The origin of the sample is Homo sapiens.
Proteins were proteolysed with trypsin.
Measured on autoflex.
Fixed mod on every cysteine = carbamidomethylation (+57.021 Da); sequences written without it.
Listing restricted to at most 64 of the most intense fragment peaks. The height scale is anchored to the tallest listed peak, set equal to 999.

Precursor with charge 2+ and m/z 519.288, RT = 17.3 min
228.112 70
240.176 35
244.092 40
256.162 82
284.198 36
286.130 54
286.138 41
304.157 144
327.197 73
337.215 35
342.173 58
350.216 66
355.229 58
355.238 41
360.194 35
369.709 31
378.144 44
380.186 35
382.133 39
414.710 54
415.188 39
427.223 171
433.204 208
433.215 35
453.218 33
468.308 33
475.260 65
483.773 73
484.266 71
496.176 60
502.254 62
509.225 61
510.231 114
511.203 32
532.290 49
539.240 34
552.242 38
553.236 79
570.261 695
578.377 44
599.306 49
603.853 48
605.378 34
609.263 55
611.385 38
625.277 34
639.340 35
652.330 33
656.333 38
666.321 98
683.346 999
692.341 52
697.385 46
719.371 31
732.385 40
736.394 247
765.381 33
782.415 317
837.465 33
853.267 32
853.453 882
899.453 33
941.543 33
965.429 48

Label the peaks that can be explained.
y2 (304.157), y3 (433.204), y4 (570.261), y5 (683.346), y5++ (342.173), y6 (782.415), y7 (853.453), y7++ (427.223), y8++ (483.773), b3 (256.162), b4 (355.238), b6 (605.378), y3-H2O (415.188), y4-H2O (552.242), y4-NH3 (553.236), y5-NH3 (666.321), y6-NH3 (765.381), y8-NH3++ (475.260), int. IAV (284.198), int. VLH (350.216)

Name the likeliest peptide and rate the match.
AIAVLHEER
Confidence: confident

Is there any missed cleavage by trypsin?
None present.

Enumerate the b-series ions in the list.
b3, b4 and b6.

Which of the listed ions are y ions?
y2, y3, y4, y5, y6, y7 and y8.